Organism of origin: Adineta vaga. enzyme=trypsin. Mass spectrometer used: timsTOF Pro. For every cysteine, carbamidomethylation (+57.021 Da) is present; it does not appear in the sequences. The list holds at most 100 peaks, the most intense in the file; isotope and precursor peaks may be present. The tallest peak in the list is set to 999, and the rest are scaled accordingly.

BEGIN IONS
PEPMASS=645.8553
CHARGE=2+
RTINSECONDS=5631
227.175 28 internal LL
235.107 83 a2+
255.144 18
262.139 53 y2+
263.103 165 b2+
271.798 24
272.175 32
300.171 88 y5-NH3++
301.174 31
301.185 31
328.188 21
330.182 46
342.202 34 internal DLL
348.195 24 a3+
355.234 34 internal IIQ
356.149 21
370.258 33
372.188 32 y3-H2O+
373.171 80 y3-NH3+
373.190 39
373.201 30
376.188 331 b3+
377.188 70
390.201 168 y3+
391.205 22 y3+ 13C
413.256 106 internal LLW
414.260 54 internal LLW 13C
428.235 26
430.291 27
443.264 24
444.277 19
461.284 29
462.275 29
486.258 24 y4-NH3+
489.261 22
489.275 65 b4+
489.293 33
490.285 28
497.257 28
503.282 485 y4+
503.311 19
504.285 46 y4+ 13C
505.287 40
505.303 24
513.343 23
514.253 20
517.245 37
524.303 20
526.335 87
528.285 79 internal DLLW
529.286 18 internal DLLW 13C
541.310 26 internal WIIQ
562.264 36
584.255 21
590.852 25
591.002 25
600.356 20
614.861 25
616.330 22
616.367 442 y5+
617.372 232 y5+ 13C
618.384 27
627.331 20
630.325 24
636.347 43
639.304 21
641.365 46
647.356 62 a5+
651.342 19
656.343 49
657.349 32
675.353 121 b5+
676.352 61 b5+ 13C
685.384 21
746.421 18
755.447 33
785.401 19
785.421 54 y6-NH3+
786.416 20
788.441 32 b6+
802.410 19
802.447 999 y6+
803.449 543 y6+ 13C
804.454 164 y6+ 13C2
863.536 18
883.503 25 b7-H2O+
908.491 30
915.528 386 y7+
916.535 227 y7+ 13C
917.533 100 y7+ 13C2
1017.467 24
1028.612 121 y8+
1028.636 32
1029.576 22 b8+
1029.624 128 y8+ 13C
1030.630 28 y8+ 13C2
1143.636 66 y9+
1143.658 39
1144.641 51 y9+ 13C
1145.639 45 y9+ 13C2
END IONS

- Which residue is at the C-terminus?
  Lysine, K.

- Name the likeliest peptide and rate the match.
  1. FDLLWIIQDK (confident)

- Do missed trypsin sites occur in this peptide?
  None were missed.

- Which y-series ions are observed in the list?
  y2, y3, y4, y5, y6, y7, y8 and y9.

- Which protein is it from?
  DNA replication licensing factor MCM7 (MCM7, A0A814Q7M3, Adineta ricciae), residues 536 to 545 (other genes whose proteins hold it: 3).

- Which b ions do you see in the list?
  b2, b3, b4, b5, b6 and b8.